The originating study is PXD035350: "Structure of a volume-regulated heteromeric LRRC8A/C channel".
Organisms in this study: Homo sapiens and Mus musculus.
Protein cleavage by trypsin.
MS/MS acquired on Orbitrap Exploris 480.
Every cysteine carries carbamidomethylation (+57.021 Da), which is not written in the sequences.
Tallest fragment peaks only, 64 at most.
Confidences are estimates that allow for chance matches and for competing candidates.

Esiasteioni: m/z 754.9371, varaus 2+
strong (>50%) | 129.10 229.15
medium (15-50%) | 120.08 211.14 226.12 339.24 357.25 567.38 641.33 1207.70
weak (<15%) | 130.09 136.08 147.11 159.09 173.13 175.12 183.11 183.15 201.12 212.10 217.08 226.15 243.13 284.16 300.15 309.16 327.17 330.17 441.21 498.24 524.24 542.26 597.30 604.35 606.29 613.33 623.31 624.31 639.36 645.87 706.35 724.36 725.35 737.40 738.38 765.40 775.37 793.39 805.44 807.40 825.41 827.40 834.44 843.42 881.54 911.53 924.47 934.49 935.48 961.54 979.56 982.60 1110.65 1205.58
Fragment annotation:
229.15 → y2 +PL
357.25 → y3 +K
567.38 → y5 +PI
881.54 → y8 +NTV
982.60 → y9 +T
1110.65 → y10 +Q
1207.70 → y11 +P
604.35 → y11 2+
201.12 → b2 +IS
843.42 → b8
211.14 → y2-H2O
339.24 → y3-H2O
645.87 → y12-H2O 2+
183.11 → b2-H2O
284.16 → b3-H2O
724.36 → b7-H2O
825.41 → b8-H2O
924.47 → b9-H2O
173.13 → a2
309.16 → internal TPQ-H2O
327.17 → internal TPQ
441.21 → internal PQTN
542.26 → internal PQTNT
641.33 → internal PQTNTV
Candidate: ISTPQTNTVPIKPL
Confidence in the match: 99%
Modified residues: none | Calculated mass: 1507.8610 Da | Share of listed intensity explained: 53% | Bond coverage: 9 of 13 | Protein match: WW domain-containing adapter protein with coiled-coil (WAC, Q9BTA9) | Protein positions: 455-468 | Protein's organism: Homo sapiens